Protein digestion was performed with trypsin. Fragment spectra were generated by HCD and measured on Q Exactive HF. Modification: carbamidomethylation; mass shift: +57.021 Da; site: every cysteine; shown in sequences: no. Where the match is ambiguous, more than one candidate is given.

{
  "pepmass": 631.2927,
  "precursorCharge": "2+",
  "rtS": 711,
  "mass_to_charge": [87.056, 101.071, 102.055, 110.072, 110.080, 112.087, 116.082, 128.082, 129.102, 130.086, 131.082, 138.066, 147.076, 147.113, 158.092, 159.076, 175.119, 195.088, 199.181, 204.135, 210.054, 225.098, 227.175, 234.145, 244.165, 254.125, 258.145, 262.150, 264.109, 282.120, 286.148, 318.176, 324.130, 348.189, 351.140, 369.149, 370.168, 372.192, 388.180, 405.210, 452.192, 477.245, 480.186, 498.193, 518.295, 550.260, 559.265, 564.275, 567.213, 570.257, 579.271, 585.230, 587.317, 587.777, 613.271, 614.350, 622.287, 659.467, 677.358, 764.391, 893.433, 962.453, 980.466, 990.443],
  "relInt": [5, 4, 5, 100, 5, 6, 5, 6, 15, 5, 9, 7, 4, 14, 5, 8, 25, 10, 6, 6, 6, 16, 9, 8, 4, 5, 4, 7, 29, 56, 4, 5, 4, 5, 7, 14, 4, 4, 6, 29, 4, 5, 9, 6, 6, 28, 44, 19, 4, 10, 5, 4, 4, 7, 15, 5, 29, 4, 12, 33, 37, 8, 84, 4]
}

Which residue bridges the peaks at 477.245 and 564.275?
Delta = 87.030; match: serine (S) (residue mass 87.032).

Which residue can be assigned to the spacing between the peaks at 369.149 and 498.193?
The residue mass of glutamate (E) is 129.043, which matches the gap of 129.044.

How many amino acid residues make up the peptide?
Length: 12 residues.

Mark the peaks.
ion	m/z
y1	175.119
y2	262.150
y4	477.245
y5	564.275
y6	677.358
y7	764.391
y8	893.433
y9	980.466
y10(2+)	559.265
y11(2+)	587.777
b3	282.120
b4	369.149
b5	498.193
b6	585.230
y1-NH3	158.092
y9-H2O	962.453
y10-H2O(2+)	550.260
b3-H2O	264.109
b4-H2O	351.140
b5-H2O	480.186
b6-H2O	567.213
a3	254.125
precursor-H2O(2+)	622.287
internal GH	195.088
internal HS	225.098
Imm-N	87.056
Imm-E	102.055
Imm-H	110.072
Imm-R-NH3	112.087

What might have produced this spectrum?
#1 SGHSESLSNTSR 99%

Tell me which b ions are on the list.
b3, b4, b5 and b6.